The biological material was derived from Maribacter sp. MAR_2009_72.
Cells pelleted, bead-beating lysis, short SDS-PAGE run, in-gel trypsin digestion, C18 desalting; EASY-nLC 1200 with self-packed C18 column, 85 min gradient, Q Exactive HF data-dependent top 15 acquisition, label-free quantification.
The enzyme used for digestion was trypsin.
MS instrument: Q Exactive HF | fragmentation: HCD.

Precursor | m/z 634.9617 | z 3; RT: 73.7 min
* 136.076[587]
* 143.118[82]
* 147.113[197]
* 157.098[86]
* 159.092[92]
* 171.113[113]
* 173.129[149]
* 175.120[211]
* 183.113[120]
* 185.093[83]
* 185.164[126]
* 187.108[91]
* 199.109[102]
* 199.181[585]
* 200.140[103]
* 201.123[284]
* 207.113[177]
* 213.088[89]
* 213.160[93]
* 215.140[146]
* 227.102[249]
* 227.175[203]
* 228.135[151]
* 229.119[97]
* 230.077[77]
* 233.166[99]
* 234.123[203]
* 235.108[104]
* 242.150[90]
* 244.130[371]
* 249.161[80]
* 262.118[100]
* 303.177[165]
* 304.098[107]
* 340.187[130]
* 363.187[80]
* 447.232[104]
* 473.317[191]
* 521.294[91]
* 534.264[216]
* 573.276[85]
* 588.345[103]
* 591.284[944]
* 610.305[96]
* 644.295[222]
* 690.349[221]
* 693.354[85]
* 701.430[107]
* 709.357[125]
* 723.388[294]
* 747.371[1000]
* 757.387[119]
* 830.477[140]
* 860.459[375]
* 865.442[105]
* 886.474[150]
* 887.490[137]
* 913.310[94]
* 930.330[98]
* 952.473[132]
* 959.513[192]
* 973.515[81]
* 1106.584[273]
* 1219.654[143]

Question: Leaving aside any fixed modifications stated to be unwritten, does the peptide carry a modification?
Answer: No, none to report.

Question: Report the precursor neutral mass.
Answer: 1901.863 Da, where the mass equals 3 times (m/z − 1.00728).

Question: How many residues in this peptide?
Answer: 18 residues in total.

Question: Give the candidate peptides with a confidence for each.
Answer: NFGDMYDSIIGVGSANSR
How sure: almost certain

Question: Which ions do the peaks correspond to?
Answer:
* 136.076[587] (immonium Y)
* 143.118[82] (none)
* 147.113[197] (none)
* 157.098[86] (none)
* 159.092[92] (none)
* 171.113[113] (none)
* 173.129[149] (none)
* 175.120[211] (y(1))
* 183.113[120] (none)
* 185.093[83] (none)
* 185.164[126] (none)
* 187.108[91] (none)
* 199.109[102] (none)
* 199.181[585] (none)
* 200.140[103] (none)
* 201.123[284] (none)
* 207.113[177] (none)
* 213.088[89] (none)
* 213.160[93] (none)
* 215.140[146] (none)
* 227.102[249] (none)
* 227.175[203] (none)
* 228.135[151] (none)
* 229.119[97] (none)
* 230.077[77] (none)
* 233.166[99] (none)
* 234.123[203] (a(2))
* 235.108[104] (none)
* 242.150[90] (none)
* 244.130[371] (int. VGS)
* 249.161[80] (none)
* 262.118[100] (b(2))
* 303.177[165] (none)
* 304.098[107] (int. GDM)
* 340.187[130] (none)
* 363.187[80] (none)
* 447.232[104] (y(4))
* 473.317[191] (none)
* 521.294[91] (none)
* 534.264[216] (y(5))
* 573.276[85] (y(6)-18)
* 588.345[103] (none)
* 591.284[944] (y(6))
* 610.305[96] (none)
* 644.295[222] (none)
* 690.349[221] (y(7))
* 693.354[85] (none)
* 701.430[107] (none)
* 709.357[125] (none)
* 723.388[294] (none)
* 747.371[1000] (y(8))
* 757.387[119] (none)
* 830.477[140] (none)
* 860.459[375] (y(9))
* 865.442[105] (none)
* 886.474[150] (none)
* 887.490[137] (none)
* 913.310[94] (b(8)-17)
* 930.330[98] (b(8))
* 952.473[132] (none)
* 959.513[192] (none)
* 973.515[81] (none)
* 1106.584[273] (none)
* 1219.654[143] (none)

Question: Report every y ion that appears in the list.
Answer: y1, y4, y5, y6, y7, y8 and y9.

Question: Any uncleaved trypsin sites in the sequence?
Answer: Zero missed sites.